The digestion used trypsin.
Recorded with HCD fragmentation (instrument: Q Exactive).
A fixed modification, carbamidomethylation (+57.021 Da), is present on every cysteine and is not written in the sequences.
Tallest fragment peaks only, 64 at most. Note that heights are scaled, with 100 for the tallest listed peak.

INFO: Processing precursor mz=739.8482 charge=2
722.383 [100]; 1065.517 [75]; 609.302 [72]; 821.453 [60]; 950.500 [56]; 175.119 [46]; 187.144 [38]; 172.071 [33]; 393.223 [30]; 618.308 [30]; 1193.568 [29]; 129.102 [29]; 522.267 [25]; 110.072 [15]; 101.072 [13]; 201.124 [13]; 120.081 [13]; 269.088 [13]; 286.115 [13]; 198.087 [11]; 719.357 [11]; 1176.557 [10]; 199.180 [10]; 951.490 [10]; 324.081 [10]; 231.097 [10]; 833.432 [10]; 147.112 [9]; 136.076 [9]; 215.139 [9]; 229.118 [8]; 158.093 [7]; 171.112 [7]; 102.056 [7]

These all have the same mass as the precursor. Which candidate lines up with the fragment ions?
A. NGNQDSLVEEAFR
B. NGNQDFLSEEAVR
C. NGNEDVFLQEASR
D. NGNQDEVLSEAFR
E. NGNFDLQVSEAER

NGNQDEVLSEAFR, listed as D.

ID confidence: high, 99%
Fragment annotation: 175.119 y1 +R | 393.223 y3 +AF | 522.267 y4 +E | 609.302 y5 +S | 722.383 y6 +L | 821.453 y7 +V | 950.500 y8 +E | 1065.517 y9 +D | 1193.568 y10 +Q | 172.071 b2 +NG | 286.115 b3 +N | 158.093 y1-NH3 | 1176.557 y10-NH3 | 269.088 b3-NH3 | 201.124 internal LS | 229.118 internal EV | 101.072 Imm-Q | 102.056 Imm-E | 120.081 Imm-F